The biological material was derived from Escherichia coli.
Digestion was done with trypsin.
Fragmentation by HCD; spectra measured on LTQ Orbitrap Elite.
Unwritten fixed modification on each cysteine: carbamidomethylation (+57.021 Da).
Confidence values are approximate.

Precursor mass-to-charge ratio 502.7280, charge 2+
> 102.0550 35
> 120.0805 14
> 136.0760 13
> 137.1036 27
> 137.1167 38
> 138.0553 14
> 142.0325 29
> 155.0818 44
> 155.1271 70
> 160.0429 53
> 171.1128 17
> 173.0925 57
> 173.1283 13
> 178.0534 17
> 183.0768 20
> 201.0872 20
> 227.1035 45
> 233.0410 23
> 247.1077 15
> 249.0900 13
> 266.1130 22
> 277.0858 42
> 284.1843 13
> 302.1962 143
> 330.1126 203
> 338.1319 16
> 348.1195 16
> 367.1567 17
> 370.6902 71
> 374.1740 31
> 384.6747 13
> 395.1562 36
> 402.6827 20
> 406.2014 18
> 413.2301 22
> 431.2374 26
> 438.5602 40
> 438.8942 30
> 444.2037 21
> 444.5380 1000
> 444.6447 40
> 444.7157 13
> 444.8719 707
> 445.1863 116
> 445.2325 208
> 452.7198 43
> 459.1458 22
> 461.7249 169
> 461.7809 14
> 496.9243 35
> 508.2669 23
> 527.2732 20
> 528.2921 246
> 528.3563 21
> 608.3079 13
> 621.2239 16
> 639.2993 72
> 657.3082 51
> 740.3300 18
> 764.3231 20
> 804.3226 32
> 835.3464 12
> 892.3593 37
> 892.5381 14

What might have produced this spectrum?
EAM(ox)EPEFK(+8)
P(correct): 99%

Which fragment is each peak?
y4 528.29; b3-H2O 330.11; y2 302.20; y6-CH4SO(2+) 370.69; y1 155.13; a2 173.09; y1-H2O 137.12; a1 102.06; int. PEF 374.17; y3 431.24; y3-H2O 413.23; b4-H2O 459.15; b2 201.09; b2-H2O 183.08; y6(2+) 402.68; b3 348.12; imm F 120.08; y2-H2O 284.18

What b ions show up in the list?
b2 and b3.

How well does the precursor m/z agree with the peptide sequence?
The calculated m/z is 502.7279, so the error is +0.2 ppm.